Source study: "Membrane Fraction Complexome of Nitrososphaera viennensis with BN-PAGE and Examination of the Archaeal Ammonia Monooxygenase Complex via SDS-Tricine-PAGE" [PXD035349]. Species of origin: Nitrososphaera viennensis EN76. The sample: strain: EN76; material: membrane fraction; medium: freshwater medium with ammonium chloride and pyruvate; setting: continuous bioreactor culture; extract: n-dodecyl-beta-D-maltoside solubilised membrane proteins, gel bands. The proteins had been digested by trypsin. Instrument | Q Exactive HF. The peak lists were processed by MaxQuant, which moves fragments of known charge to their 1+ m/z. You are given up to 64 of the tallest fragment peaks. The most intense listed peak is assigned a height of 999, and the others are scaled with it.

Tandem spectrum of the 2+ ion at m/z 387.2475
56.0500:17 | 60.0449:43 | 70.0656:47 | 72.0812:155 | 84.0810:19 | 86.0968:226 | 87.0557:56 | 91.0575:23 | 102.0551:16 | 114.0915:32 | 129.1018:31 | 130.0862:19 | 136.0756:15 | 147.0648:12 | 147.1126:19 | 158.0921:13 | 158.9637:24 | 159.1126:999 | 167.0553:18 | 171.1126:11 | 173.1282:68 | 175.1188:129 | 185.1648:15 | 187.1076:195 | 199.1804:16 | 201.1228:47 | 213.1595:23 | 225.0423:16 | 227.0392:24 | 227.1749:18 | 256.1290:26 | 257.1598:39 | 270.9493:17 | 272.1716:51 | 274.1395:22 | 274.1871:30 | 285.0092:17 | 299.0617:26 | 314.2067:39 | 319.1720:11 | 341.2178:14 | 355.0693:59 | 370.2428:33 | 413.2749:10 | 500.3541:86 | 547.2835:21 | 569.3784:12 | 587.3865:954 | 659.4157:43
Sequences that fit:
- SVSILVR: 0.95
Elemental formula: C34H64N10O10
Precursor mass error: -0.3 ppm
Cleavages seen: 4 of 6
From protein: Archaeal thermosome (ths4, A0A060HLU1)
Protein positions: 371-377
Protein's organism: Nitrososphaera viennensis
Explained peaks:
175.1188,y1 +R
274.1871,y2 +V
500.3541,y4 +IL
587.3865,y5 +S
187.1076,b2 +SV
274.1395,b3 +S
158.0921,y1-NH3
257.1598,y2-NH3
370.2428,y3-NH3
569.3784,y5-H2O
256.1290,b3-H2O
60.0449,a1
159.1126,a2
173.1282,internal SI-CO
185.1648,internal LV-CO
199.1804,internal IL-CO
201.1228,internal SI
213.1595,internal LV
227.1749,internal IL
314.2067,internal SIL
413.2749,internal VSIL
72.0812,Imm-V
86.0968,Imm-L/I